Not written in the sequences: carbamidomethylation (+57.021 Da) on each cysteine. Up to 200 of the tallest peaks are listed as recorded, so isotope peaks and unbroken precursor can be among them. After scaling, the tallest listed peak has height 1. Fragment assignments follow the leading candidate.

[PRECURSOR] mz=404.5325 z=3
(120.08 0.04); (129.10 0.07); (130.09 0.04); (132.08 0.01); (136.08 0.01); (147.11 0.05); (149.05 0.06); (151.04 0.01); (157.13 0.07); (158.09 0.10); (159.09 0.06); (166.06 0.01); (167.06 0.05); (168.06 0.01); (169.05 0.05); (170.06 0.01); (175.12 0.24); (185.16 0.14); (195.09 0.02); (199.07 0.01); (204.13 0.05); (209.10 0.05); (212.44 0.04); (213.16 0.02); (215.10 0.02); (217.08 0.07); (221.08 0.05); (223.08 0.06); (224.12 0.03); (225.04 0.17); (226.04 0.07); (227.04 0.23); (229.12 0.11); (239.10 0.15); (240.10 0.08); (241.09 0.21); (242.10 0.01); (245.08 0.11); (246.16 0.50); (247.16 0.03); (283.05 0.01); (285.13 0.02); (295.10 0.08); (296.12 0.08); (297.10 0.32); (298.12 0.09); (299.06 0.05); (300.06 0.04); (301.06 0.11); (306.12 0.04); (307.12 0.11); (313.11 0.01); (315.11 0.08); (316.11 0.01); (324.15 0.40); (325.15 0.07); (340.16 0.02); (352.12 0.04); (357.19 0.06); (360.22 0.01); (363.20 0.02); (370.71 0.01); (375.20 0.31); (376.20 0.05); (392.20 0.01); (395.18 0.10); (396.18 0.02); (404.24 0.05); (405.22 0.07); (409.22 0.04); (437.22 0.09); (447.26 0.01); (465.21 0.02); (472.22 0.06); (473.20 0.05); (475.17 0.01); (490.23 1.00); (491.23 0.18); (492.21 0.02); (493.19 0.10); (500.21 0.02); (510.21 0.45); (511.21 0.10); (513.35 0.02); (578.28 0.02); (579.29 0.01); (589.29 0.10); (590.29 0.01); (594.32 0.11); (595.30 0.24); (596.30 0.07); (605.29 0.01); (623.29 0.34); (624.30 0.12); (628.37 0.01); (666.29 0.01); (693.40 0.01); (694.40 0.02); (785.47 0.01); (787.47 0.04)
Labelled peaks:
* 175.12 = y1 +R
* 246.16 = y2 +A
* 375.20 = y3 +E
* 490.23 = y4 +D
* 589.29 = y5 +V
* 324.15 = b2 +WH
* 395.18 = b3 +A
* 510.21 = b4 +D
* 623.29 = b5 +I
* 158.09 = y1-NH3
* 357.19 = y3-H2O
* 472.22 = y4-H2O
* 473.20 = y4-NH3
* 605.29 = b5-H2O
* 595.30 = a5
* 209.10 = int HA
* 213.16 = int IV
* 215.10 = int VD
* 217.08 = int DE-CO
* 229.12 = int DI
* 245.08 = int DE
* 316.11 = int DEA
* 437.22 = int HADI
* 159.09 = W immonium
* 247.16 = y2 13C
* 325.15 = b2 13C
* 376.20 = y3 13C
* 491.23 = y4 13C
* 511.21 = b4 13C
* 596.30 = a5 13C
* 624.30 = b5 13C
Likeliest peptide: WHADIVDEAR
Chance of being right: 99%
Lower-ranked matches: none
Mods: none; Formula: C53H78N16O17; Theoretical neutral mass: 1210.5731 Da; Mass error: +2.1 ppm; Backbone bonds with an ion: 8 of 9; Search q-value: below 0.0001; Source protein: 6,7-dimethyl-8-ribityllumazine synthase 2 (ribH2, P61711); Observed mass: 1210.576 Da; Residues the ladder does not order: W1-H2

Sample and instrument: organism=Brucella abortus. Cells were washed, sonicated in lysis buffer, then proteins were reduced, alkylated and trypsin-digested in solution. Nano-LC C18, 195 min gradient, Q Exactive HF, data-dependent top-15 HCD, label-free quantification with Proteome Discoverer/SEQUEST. Experimental condition: strain: 104-M; material: cells. Peptides were generated by digestion with trypsin.